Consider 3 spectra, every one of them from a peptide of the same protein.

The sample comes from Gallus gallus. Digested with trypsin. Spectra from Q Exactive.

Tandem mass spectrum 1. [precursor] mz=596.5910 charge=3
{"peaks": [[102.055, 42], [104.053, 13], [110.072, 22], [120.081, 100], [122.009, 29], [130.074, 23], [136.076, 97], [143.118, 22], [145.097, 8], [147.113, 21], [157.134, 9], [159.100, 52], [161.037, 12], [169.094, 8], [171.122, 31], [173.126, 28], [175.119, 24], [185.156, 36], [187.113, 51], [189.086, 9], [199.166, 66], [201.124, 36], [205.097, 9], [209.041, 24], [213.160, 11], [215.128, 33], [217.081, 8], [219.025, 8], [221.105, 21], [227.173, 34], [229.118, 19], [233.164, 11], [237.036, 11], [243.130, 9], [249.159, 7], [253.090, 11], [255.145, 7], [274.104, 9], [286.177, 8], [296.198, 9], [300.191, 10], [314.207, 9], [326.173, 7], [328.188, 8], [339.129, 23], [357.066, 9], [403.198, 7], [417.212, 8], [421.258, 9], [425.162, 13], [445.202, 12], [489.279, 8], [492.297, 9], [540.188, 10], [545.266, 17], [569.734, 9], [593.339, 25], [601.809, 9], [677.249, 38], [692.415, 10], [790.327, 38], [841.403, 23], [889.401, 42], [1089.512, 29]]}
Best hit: C(+45.99)SEGYLSIVIHDTC(+45.99)R
Estimated confidence: 99%
Fragment matches: [(102.055, "Imm-E"), (110.072, "Imm-H"), (122.009, "a1"), (136.076, "Imm-Y"), (175.119, "y1"), (209.041, "a2"), (219.025, "b2-18"), (237.036, "b2"), (274.104, "int(SEG)"), (296.198, "int(LSI-18)"), (300.191, "int(SIV)"), (314.207, "int(LSI)"), (339.129, "y5(2+)"), (425.162, "y3"), (445.202, "y7(2+)"), (540.188, "y4"), (545.266, "y9(2+)"), (601.809, "y10(2+)"), (677.249, "y5"), (790.327, "y6"), (889.401, "y7"), (1089.512, "y9")]

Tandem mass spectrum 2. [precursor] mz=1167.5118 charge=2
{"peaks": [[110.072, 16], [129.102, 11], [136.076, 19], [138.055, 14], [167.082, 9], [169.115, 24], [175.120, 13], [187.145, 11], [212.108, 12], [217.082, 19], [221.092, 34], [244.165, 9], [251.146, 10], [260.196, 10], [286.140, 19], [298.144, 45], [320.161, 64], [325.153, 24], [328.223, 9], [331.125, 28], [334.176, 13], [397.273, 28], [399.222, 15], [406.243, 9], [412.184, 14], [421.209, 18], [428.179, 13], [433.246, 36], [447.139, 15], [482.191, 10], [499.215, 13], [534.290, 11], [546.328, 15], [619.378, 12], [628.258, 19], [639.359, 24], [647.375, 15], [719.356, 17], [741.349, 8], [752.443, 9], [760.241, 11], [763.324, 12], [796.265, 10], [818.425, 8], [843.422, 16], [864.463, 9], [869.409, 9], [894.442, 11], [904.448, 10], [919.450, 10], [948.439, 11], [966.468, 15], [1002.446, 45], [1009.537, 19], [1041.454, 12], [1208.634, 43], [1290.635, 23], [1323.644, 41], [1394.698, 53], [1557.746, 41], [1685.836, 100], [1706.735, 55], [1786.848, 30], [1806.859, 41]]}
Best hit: TDNPAEC(+45.99)YAN(+0.98)AQEQLNQHIK
Estimated confidence: 99%
Fragment matches: [(110.072, "Imm-H"), (129.102, "y1-18"), (136.076, "Imm-Y"), (217.082, "b2"), (260.196, "y2"), (331.125, "b3"), (412.184, "int(NPAE)"), (428.179, "b4"), (482.191, "b5-17"), (499.215, "b5"), (628.258, "b6"), (639.359, "y5"), (752.443, "y6"), (760.241, "b7-17"), (1002.446, "y17(2+)"), (1009.537, "y8"), (1208.634, "y10"), (1323.644, "y11"), (1394.698, "y12"), (1557.746, "y13"), (1706.735, "y14")]

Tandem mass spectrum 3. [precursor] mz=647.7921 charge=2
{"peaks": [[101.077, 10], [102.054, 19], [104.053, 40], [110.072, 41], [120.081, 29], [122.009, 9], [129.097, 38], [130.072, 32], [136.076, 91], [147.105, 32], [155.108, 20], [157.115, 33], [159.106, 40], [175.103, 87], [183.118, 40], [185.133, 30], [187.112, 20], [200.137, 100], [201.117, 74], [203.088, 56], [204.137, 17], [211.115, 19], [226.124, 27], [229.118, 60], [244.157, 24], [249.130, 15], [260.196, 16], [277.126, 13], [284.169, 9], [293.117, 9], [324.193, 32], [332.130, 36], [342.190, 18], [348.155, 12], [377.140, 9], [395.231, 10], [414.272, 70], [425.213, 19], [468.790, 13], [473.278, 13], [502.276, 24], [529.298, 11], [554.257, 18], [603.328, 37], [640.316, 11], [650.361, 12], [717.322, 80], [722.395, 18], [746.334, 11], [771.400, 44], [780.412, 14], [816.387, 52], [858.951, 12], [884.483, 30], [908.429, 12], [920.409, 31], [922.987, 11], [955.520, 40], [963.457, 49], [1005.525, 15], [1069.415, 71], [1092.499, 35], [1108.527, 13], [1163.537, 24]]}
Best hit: MAEFVYEYSR
Estimated confidence: 99%
Fragment matches: [(102.054, "Imm-E"), (104.053, "Imm-M"), (120.081, "Imm-F"), (136.076, "Imm-Y"), (203.088, "b2"), (332.130, "b3"), (348.155, "int(AEF)"), (425.213, "y3"), (554.257, "y4"), (717.322, "y5"), (816.387, "y6"), (963.457, "y7"), (1092.499, "y8"), (1163.537, "y9")]

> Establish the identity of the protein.
Albumin (ALB, P19121).

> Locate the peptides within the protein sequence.
MAEFVYEYSR (355-364), TDNPAECYANAQEQLNQHIK (391-410), CSEGYLSIVIHDTCR (476-490).

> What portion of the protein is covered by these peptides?
They account for 45 of the protein's 615 residues (7%).